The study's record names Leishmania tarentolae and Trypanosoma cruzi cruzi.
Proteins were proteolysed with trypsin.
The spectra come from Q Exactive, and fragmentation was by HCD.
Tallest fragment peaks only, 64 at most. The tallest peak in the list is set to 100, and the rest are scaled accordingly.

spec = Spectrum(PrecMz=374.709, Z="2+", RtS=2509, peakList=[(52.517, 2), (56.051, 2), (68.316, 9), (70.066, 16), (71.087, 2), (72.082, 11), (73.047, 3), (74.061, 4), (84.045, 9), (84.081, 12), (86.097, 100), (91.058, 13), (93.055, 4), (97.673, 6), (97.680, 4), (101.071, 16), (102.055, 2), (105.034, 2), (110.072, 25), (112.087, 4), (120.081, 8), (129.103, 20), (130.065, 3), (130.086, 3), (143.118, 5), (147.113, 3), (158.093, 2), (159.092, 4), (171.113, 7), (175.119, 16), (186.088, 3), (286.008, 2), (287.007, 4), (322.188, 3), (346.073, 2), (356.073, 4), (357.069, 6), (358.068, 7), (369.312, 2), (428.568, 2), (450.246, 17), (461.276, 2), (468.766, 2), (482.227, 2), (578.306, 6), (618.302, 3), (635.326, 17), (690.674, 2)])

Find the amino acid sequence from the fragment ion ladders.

Since the precursor at m/z 374.709 has charge 2+, its neutral mass is 747.403 Da.

Series: y; read from: C-terminus; start: water plus a proton (19.018):
y1 175.119: +156.101 = R
y2 322.188: +147.069 = F
y 450.246: +128.058 = a gap (could be Q, or A + G, in either order)
y 578.306: +128.060 = Q
y 635.326: +57.020 = G
Delta mass, final y ion to intact peptide (MH+): 113.08 = L/I

Together the steps give LGQ[128.058]FR, with each open stretch written as its mass. Mass does not tell L from I, so L stands for either.

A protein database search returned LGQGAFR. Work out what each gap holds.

- GA: calculated 128.059, observed 128.058
Peptide mass: 747.403 Da (calculated).

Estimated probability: 99%
Fragment assignments: 86.097: Imm-L/I, 450.246: y4, 635.326: y6, 101.071: Imm-Q, 175.119: y1, 84.045: Imm-Q-NH3, 120.081: Imm-F, 171.113: b2, 578.306: y5, 143.118: a2, 112.087: Imm-R-NH3, 186.088: int. GQ, 322.188: y2, 618.302: y6-NH3, 158.093: y1-NH3